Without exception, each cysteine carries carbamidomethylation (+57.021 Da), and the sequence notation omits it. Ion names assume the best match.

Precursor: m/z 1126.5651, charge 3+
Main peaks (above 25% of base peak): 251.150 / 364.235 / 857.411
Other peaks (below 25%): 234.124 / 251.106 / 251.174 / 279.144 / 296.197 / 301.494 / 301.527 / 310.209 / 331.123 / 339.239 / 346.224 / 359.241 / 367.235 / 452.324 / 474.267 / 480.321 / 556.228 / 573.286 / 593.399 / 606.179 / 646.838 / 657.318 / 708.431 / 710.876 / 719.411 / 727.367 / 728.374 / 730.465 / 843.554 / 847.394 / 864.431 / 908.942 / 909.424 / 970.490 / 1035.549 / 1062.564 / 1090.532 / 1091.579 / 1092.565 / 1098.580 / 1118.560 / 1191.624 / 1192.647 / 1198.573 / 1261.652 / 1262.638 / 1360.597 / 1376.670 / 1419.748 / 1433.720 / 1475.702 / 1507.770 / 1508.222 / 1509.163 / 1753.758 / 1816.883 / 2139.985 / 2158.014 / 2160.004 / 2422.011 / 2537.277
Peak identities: 251.150 (b_2), 296.197 (internal PVV), 331.123 (internal DTN), 339.239 (internal KIP), 346.224 (b_3-H2O), 359.241 (y_3), 364.235 (b_3), 367.235 (internal PVVA), 474.267 (y_4), 480.321 (internal PVVAI), 556.228 (internal PDEVD), 593.399 (internal PVVAIL), 730.465 (b_7), 843.554 (b_8), 857.411 (y_8), 908.942 (y_16^2), 970.490 (y_9), 1098.580 (y_10), 1261.652 (y_11), 1376.670 (y_12), 1816.883 (y_16), 2422.011 (y_21)
Match: LHIPVVAILDTNCDPDEVDYKIPGNDDAIR [probable, 90%]
PTMs: only the fixed ones; Formula: C147H233N39O50S; Error: +3.7 ppm; Cleavages seen: 13 of 29; From protein: Small ribosomal subunit protein uS2 (rpsB, A0ABY6ICF2); Protein's organism: Streptomyces peucetius; Order not shown by the fragments: L1-H2, P4-A7, D10-D14, P15-V18, P23-D26, A28-R30

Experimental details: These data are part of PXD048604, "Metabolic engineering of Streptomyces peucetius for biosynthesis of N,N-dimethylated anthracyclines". The sample was sourced from Streptomyces peucetius subsp. caesius. The proteins underwent trypsin digestion. Note that the data were acquired on Q Exactive HF with HCD fragmentation.